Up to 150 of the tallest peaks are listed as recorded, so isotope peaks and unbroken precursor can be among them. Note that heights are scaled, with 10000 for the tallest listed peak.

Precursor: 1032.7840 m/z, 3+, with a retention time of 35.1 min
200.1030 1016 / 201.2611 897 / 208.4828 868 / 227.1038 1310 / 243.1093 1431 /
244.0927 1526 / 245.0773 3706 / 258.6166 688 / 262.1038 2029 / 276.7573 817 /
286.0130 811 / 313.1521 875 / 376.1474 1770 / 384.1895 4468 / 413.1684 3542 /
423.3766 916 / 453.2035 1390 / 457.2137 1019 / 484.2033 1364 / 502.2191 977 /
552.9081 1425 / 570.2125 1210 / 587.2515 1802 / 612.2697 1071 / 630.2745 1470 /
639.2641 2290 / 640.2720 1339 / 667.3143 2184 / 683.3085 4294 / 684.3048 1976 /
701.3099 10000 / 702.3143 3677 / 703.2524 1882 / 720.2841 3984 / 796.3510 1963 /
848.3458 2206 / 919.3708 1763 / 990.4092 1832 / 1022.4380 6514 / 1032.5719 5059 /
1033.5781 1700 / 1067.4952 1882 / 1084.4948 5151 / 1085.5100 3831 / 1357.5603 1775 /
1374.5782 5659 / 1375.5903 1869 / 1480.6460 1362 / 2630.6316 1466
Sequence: AQETEAAPSQAPADEPEPESAAAQSQENQD
Match probability: 90%
Competing matches: none
Explained intensity: 63%
Neutral mass: 3095.330 Da
Order taken from the database: A1-Q2, E3-A6, P8-A11, P12-E17, P18-A21, S25-E27, Q29-D30
Fragment assignments: [(262.1038, "y2"), (376.1474, "y3"), (720.2841, "y6"), (848.3458, "y7"), (919.3708, "y8"), (990.4092, "y9"), (1374.5782, "y13"), (200.1030, "b2"), (630.2745, "b6"), (701.3099, "b7"), (1084.4948, "b11"), (244.0927, "y2-H2O"), (245.0773, "y2-NH3"), (703.2524, "y6-NH3"), (1357.5603, "y13-NH3"), (413.1684, "b4-NH3"), (612.2697, "b6-H2O"), (683.3085, "b7-H2O"), (227.1038, "internal-EP"), (243.1093, "internal-NQ"), (313.1521, "internal-PSQ"), (384.1895, "internal-APSQ"), (639.2641, "internal-PADEPE"), (640.2720, "internal-PADEPE isotope"), (702.3143, "b7 isotope"), (1375.5903, "y13 isotope")]

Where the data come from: Sample: Homo sapiens. Ions fragmented via HCD.